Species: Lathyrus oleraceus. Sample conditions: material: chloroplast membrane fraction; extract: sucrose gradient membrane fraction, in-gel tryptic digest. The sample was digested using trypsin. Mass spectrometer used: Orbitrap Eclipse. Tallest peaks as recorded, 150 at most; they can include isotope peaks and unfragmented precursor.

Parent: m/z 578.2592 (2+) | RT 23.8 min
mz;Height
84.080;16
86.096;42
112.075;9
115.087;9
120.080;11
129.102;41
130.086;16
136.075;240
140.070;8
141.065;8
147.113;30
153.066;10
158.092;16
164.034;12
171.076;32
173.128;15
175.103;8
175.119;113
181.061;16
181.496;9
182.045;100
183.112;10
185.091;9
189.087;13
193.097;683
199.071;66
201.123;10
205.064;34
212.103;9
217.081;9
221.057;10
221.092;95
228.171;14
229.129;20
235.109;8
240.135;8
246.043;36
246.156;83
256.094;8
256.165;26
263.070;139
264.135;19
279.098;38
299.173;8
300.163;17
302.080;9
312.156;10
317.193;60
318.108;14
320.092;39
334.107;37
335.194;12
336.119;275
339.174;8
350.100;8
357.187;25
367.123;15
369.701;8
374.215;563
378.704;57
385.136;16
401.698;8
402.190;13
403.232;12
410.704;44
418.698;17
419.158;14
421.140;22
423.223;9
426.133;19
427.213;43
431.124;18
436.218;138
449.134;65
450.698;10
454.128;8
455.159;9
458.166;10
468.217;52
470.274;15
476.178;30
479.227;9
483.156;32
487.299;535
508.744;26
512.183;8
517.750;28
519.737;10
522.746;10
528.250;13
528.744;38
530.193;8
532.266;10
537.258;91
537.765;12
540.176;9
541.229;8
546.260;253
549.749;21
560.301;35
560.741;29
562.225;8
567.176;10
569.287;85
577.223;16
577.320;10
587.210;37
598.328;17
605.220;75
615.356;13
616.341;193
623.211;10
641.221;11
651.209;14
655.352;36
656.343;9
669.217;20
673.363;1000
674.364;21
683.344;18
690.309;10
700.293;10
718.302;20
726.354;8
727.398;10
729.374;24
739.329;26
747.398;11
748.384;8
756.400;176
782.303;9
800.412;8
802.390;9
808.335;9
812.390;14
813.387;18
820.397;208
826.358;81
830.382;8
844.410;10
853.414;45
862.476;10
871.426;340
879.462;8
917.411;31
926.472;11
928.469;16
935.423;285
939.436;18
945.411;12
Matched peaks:
673.363,y7
193.097,a2
374.215,y4
487.299,y5
871.426,y9-CH4SO
935.423,y9
336.119,b3
546.260,parent-CH4SO++
136.075,immonium Y
820.397,y8
616.341,y6
756.400,y8-CH4SO
263.070,internal N(deam)M(ox)
436.218,y9-CH4SO++
175.119,y1
221.092,b2
246.156,y2
605.220,b6-CH4SO
449.134,internal N(deam)M(ox)GE
317.193,y3
378.704,y8-CH4SO++
468.217,y9++
410.704,y8++
86.096,immonium L/I
320.092,internal N(deam)M(ox)G
279.098,internal YN(deam)
334.107,internal M(ox)GE
655.352,y7-H2O
205.064,internal M(ox)G
483.156,b4
917.411,y9-H2O
476.178,b5-CH4SO
517.750,y10-CH4SO++
357.187,y4-NH3
674.364,y7 13C
549.749,y10++
718.302,b7-CH4SO
669.217,b6
229.129,y2-NH3
426.133,internal YN(deam)M(ox)
598.328,y6-H2O
158.092,y1-NH3
470.274,y5-NH3
651.209,b6-H2O
318.108,b3-H2O
419.158,b4-CH4SO
402.190,y8-NH3++
641.221,a6
656.343,y7-NH3
455.159,a4
540.176,b5
802.390,y8-H2O
782.303,b7
541.229,y10-NH3++
512.183,a5
401.698,y8-H2O++
Candidates:
- GYN(deam)M(ox)GEIGAAR (confidence 0.99)
PTMs: deamidation on N3 and oxidation on M4 | Elemental formula: C47H74N14O18S | Theoretical neutral mass: 1154.5026 Da | Precursor error: +1.1 ppm | Intensity explained: 78% | Bonds covered: 10 of 10 | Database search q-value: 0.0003 | Neutral mass: 1154.504 Da | Residues whose order the peaks leave open: none